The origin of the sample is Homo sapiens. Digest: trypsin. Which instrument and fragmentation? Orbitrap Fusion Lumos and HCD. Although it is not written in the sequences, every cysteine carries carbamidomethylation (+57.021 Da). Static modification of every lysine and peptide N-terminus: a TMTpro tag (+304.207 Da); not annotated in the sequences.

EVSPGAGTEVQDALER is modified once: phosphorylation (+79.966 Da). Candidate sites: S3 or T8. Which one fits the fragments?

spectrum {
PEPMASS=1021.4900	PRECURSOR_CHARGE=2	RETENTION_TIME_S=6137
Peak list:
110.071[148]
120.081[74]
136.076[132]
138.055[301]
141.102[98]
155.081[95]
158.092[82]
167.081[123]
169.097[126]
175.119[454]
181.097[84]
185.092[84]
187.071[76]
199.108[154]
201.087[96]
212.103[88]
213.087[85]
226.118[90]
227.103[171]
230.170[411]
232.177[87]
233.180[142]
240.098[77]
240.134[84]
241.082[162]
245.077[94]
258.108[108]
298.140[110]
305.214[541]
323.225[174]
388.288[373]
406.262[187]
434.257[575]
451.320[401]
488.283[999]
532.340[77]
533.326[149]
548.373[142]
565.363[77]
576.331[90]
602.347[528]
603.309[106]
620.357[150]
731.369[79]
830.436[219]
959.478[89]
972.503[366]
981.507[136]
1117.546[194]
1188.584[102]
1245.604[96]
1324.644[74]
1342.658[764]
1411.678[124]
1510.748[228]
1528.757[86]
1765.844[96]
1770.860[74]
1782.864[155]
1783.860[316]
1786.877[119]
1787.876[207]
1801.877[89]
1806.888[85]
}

There is a fit between y10 at 1117.546, y11 at 1188.584 and y13 at 1342.658 and S3, and none between y10 at 1117.546, y11 at 1188.584 and y13 at 1342.658 and T8. Localized to S3: EVS[+79.9663]PGAGTEVQDALER.

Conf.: 99%
Identified fragments:
155.081,int(PG)
158.092,y1-NH3
175.119,y1
187.071,int(DA)
226.118,int(PGA)
305.214,cleaved tag
406.262,a1
434.257,b1
488.283,y4
533.326,b2
602.347,b3-H3PO4
603.309,y5
731.369,y6
830.436,y7
959.478,y8
972.503,parent-H3PO4 2+
1117.546,y10
1188.584,y11
1245.604,y12
1324.644,y13-H2O
1342.658,y13
1411.678,y14-H3PO4
1510.748,y15-H3PO4